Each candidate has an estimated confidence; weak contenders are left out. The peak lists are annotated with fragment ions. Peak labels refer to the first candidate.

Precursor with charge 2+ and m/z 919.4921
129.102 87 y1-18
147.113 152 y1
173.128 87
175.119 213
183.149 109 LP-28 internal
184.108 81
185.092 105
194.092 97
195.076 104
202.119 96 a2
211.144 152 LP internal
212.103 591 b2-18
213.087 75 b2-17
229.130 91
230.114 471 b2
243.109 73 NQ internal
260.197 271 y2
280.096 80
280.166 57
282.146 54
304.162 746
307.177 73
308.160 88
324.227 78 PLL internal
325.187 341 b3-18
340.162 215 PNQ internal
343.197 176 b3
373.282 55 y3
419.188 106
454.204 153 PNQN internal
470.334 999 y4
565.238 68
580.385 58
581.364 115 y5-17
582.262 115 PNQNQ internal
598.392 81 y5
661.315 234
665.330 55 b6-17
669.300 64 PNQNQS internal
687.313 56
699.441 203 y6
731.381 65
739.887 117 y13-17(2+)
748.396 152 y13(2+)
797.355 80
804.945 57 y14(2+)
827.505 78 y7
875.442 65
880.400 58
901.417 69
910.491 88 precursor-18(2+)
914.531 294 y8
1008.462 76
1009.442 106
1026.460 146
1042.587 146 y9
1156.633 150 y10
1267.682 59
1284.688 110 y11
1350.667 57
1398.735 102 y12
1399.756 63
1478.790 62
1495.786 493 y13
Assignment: QTLPNQNQSQTQPLLK (confidence 99%)
Modified residues: none
Theoretical neutral mass: 1836.9694 Da
Precursor error: +0.1 ppm
Species: Homo sapiens
Measured neutral mass: 1836.970 Da
Order not fixed by the main ion series: Q1-T2

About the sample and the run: The sample material stems from Homo sapiens. Recorded for this sample: clinical group: histologically normal; time: adult; material: monocytes; extract: basic reversed-phase peptide fractionation; method: basic reversed-phase fractionation, LTQ Orbitrap Elite; fraction: 16. How were the ions fragmented? By HCD.